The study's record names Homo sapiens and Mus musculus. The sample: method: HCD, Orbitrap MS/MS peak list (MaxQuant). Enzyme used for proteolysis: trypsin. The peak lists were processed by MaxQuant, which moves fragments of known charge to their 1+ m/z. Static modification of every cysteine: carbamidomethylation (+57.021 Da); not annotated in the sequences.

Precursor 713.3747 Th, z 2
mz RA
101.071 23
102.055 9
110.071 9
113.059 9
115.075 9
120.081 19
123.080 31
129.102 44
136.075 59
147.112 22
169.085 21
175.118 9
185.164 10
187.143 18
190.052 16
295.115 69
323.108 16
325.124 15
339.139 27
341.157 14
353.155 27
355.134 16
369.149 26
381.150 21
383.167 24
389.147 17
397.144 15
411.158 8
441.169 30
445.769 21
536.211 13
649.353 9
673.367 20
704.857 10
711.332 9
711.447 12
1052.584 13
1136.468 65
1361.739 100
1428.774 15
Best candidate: [Acetyl]-M[Oxidation]QAFLKGTSVSAK
P(correct): 0.90
Runners-up: n/a
Modifications: acetylation on the N-terminus and oxidation on M1 | Theoretical neutral mass: 1424.7334 Da | Share of listed intensity explained: 21% | Backbone bonds with an ion: 5 of 12 | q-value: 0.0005 | Source protein: Replication factor C subunit 4 (Rfc4, Q99J62) | Neutral mass: 1424.735 Da | Order not fixed by the main ion series: Q2-A3, L5-K6, G7-A12
Assignments:
147.112	y1
649.353	y7
445.769	y9++
190.052	b1
389.147	b3
536.211	b4
129.102	y1-H2O
704.857	parent-NH3++
101.071	Q immonium
120.081	F immonium